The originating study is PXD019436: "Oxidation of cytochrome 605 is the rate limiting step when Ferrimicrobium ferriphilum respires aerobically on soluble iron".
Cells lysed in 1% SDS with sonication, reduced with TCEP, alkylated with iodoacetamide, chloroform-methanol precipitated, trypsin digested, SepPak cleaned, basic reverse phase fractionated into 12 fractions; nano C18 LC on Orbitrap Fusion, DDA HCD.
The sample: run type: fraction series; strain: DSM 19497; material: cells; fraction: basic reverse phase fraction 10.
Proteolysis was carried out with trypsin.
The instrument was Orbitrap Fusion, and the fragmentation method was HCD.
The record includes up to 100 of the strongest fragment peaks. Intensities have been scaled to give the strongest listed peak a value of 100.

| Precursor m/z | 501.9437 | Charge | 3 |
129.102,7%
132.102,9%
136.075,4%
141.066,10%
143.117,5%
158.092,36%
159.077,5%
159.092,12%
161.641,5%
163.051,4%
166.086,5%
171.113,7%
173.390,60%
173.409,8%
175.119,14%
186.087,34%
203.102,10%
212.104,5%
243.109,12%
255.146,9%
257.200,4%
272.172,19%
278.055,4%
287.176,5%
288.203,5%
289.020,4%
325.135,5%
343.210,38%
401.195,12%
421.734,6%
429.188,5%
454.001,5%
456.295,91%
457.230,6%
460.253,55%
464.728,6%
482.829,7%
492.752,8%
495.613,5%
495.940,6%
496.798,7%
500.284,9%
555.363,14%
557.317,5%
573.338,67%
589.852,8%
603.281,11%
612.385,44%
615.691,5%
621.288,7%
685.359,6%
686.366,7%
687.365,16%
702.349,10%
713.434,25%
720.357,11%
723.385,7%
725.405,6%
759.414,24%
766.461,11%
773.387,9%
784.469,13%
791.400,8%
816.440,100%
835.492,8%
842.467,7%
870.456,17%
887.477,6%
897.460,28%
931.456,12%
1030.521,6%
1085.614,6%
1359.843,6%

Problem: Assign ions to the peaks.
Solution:
ion	m/z
y4	456.30
y6	612.39
y3	343.21
y1-NH3	158.09
y7	713.43
y2	272.17
y14-NH3^2	687.37
y5	555.36
y1	175.12
y8	784.47
b10-H2O	931.46
b6-H2O	603.28
b7	720.36
y8-H2O	766.46
int(GT-H2O)	141.07
b7-H2O	702.35
b8-H2O	773.39
y2-NH3	255.15
b8	791.40
b6	621.29
b2	171.11
parent-H2O^3	495.94
b11-H2O	1030.52
y11-H2O	1085.61
int(GT)	159.08
a2	143.12
imm. Y	136.08

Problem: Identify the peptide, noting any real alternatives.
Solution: IGTEYGVATGVLAPR [very high, 99%]
Likely also present: NAGWLGLDR, charge 2, m/z 501.26; its peaks: b2 186.09, b3 243.11, b4 429.19, y4 460.25, y5 573.34, y6 759.41, y7 816.44, y8 887.48